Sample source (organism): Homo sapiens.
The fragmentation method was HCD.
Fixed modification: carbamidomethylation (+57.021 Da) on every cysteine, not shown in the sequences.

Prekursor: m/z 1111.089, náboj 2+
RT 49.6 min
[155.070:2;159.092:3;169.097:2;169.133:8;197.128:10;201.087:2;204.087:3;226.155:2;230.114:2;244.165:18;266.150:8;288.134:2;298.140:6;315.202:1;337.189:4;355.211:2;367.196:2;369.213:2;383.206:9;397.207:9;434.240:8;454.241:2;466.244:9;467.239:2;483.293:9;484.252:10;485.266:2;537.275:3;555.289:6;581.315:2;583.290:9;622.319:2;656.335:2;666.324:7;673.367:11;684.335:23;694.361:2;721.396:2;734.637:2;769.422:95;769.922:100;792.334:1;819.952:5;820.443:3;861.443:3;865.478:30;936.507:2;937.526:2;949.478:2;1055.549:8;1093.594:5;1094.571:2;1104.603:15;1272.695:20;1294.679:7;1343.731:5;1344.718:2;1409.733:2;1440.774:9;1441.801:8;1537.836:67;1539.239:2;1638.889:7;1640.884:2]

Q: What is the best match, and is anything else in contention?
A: AEPVWTPPAPAPAAPPSTPAAPK (0.99)

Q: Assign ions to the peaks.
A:
159.092: immonium W
169.097: PA internal
169.133: PV-CO internal
197.128: PV internal
201.087: b2
226.155: y2-H2O
244.165: y2
266.150: PPA internal
288.134: WT internal
298.140: b3
315.202: y3
337.189: PAPA internal
367.196: TPPA internal
369.213: y4-NH3
383.206: PVW internal
397.207: b4
434.240: PPAPA internal
483.293: y5
484.252: PVWT internal
555.289: a5
583.290: b5
656.335: a6
666.324: b6-H2O
684.335: b6
769.422: y17^2+
769.922: y17^2+ M+1
819.952: y18^2+
865.478: y9
936.507: y10
949.478: b9
1104.603: y12
1272.695: y14
1343.731: y15
1440.774: y16
1537.836: y17
1638.889: y18

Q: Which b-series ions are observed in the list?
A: b2, b3, b4, b5, b6 and b9.

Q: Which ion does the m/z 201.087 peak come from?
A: Peak at m/z 201.087, assigned b2: the first 2 residues (AE), charge 1+.